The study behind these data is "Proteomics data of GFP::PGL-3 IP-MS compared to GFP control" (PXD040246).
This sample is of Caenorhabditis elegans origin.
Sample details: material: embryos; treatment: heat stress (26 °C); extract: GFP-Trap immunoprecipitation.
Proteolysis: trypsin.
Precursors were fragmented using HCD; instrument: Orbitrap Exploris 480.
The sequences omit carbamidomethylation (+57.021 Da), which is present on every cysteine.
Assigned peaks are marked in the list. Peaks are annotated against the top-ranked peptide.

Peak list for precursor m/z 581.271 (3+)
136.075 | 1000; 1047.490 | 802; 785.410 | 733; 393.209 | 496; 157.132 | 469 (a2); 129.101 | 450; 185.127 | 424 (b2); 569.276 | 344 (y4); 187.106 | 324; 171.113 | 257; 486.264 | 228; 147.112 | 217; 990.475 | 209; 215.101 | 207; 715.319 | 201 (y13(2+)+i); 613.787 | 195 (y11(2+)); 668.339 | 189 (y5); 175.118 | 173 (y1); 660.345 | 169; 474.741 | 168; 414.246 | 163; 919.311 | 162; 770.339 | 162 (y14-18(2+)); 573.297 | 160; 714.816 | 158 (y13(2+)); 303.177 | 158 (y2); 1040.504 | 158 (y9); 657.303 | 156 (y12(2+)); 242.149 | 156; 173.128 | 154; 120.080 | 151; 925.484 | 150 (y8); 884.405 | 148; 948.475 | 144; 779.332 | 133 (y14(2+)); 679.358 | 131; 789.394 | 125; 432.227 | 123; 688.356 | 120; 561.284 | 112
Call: LAEDSGEDGSIVHEQR
P(correct): 0.99
Alternatives: none found
Chemical formula: C70H112N22O30
Theoretical neutral mass: 1740.7915 Da
Explained intensity: 30%
Backbone bonds with an ion: 10 of 15
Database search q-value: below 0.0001
From protein: Structural maintenance of chromosomes protein 5 (smc-5, Q18237)
Organism: Caenorhabditis elegans